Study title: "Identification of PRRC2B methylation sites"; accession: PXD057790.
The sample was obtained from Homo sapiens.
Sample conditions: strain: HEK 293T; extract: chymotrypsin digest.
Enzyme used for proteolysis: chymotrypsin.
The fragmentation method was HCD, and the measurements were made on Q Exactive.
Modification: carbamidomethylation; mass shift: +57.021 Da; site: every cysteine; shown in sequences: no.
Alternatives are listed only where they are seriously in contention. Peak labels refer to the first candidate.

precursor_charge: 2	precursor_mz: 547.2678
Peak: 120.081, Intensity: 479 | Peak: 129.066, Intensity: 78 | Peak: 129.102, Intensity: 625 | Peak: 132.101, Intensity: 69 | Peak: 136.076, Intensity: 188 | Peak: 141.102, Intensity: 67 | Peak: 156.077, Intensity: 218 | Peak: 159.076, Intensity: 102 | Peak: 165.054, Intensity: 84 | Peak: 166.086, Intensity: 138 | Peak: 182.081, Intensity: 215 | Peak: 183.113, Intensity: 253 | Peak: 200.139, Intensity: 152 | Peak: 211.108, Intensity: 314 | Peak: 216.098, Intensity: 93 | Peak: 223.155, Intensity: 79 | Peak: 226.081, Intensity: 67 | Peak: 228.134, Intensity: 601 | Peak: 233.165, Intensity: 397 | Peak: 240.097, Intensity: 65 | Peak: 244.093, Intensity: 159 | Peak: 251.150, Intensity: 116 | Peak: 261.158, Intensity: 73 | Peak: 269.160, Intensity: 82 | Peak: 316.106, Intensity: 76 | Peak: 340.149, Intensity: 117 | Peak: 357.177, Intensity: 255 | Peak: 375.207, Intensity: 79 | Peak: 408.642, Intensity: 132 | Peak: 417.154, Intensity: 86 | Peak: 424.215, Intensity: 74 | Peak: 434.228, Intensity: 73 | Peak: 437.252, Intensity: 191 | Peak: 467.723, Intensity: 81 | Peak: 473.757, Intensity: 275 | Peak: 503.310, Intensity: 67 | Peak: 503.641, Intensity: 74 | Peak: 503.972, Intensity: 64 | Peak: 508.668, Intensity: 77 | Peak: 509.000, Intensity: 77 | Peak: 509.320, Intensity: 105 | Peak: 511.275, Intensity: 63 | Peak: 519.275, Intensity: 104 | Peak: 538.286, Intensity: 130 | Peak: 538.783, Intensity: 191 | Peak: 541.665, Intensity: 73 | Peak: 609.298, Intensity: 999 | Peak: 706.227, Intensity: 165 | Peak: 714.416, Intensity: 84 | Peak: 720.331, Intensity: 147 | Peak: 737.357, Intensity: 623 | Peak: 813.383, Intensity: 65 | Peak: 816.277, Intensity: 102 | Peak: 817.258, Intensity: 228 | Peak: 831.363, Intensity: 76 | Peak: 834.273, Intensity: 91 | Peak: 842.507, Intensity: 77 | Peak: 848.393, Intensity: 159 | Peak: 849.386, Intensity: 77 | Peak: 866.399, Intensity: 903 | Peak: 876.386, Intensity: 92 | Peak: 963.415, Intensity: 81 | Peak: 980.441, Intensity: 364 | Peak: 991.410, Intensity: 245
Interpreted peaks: 182.081 = y1, 437.252 = y3, 609.298 = y5, 737.357 = y6, 866.399 = y7, 980.441 = y8, 228.134 = b2, 357.177 = b3, 813.383 = b7, 720.331 = y6-NH3, 848.393 = y7-H2O, 963.415 = y8-NH3, 211.108 = b2-NH3, 340.149 = b3-NH3, 200.139 = a2, 216.098 = int(NE-CO), 226.081 = int(NE-H2O), 244.093 = int(NE), 136.076 = Imm-Y
ID: LNEQGDRVY (very high)
Modified residues: none
Formula: C46H72N14O17
Error: +1.0 ppm
Share of listed intensity explained: 48%
Taxon: Homo sapiens
Observed mass: 1092.521 Da
Residues whose order the peaks leave open: G5-D6